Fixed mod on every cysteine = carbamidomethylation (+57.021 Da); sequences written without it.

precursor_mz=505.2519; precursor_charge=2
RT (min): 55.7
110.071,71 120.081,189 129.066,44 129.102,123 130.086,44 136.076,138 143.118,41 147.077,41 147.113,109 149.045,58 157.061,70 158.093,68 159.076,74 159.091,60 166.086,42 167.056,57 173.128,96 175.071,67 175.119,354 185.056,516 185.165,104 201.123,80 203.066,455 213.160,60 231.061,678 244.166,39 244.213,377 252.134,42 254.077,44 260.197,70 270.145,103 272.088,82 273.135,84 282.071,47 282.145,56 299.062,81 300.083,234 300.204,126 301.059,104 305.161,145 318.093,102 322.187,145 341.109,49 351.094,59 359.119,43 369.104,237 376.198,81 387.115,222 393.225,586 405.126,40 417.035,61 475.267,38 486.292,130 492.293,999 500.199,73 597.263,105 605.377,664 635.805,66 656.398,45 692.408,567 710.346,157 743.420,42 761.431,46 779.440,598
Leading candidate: DDSSLVAFR - 0.99
Matched intensity: 65%
Cleavages seen: 7 of 8
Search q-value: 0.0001
Protein match: aspartyl aminopeptidase (EHI_106690, C4MBI8)
Residues: 57-65
Organism: Entamoeba histolytica
Order not shown by the fragments: none
Fragment annotation: 175.119 [y1] | 322.187 [y2] | 393.225 [y3] | 492.293 [y4] | 605.377 [y5] | 692.408 [y6] | 779.440 [y7] | 231.061 [b2] | 318.093 [b3] | 405.126 [b4] | 158.093 [y1-NH3] | 305.161 [y2-NH3] | 376.198 [y3-NH3] | 475.267 [y4-NH3] | 761.431 [y7-H2O] | 300.083 [b3-H2O] | 387.115 [b4-H2O] | 500.199 [b5-H2O] | 203.066 [a2] | 147.077 [SS-CO internal] | 157.061 [SS-H2O internal] | 173.128 [SL-CO internal] | 175.071 [SS internal] | 185.165 [LV-CO internal] | 201.123 [SL internal] | 213.160 [LV internal] | 120.081 [imm F]

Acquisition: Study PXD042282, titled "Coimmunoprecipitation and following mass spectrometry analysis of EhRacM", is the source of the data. Sample origin: Entamoeba histolytica HM-1:IMSS. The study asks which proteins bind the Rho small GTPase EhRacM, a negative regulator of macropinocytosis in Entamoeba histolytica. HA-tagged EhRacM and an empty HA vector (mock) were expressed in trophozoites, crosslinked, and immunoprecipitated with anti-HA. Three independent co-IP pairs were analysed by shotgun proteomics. Sample conditions: strain: HM-1:IMSS; material: trophozoites; genotype: empty vector (pEhEx-HA mock); treatment: DSP crosslinking; medium: BIS medium; extract: anti-HA co-immunoprecipitation eluate. Digest: trypsin. The peptides were measured on Orbitrap Fusion Lumos.